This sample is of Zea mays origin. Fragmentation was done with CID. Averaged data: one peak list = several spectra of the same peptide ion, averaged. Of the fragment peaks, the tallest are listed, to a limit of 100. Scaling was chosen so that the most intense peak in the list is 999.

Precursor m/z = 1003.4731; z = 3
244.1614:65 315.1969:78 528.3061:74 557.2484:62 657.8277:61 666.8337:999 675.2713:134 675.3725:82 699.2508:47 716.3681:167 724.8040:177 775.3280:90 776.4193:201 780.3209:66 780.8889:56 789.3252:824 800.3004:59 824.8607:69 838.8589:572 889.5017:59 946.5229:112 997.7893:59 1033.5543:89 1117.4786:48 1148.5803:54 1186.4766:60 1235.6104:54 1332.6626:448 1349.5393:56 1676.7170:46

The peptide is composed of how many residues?
It contains 27 residues.

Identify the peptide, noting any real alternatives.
{"SGYFDETKEEYVEVPSDSGITFNVAPK": 0.99}

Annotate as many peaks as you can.
| m/z | ion |
|---|---|
| 244.1614 | y2 |
| 315.1969 | y3 |
| 528.3061 | y5 |
| 675.3725 | y6 |
| 776.4193 | y7 |
| 889.5017 | y8 |
| 946.5229 | y9 |
| 1033.5543 | y10 |
| 1148.5803 | y11 |
| 1235.6104 | y12 |
| 1332.6626 | y13 |
| 666.8337 | y13 2+ |
| 716.3681 | y14 2+ |
| 780.8889 | y15 2+ |
| 699.2508 | b6 |
| 800.3004 | b7 |
| 1186.4766 | b10 |
| 1349.5393 | b11 |
| 675.2713 | b11 2+ |
| 724.8040 | b12 2+ |
| 789.3252 | b13 2+ |
| 1676.7170 | b14 |
| 838.8589 | b14 2+ |
| 657.8277 | y13-H2O 2+ |
| 780.3209 | b13-H2O 2+ |
| 997.7893 | precursor-NH3 3+ |
| 557.2484 | internal-PSDSGI |

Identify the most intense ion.
That peak, m/z 666.8337, is y13 2+: the last 13 residues (PSDSGITFNVAPK), charge 2+.

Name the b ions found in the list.
b6, b7, b10, b11, b12, b13 and b14.

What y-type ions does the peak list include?
y2, y3, y5, y6, y7, y8, y9, y10, y11, y12, y13, y14 and y15.

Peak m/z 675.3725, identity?
The ion at m/z 675.3725 is y6, corresponding to the last 6 residues (FNVAPK), charge 1+.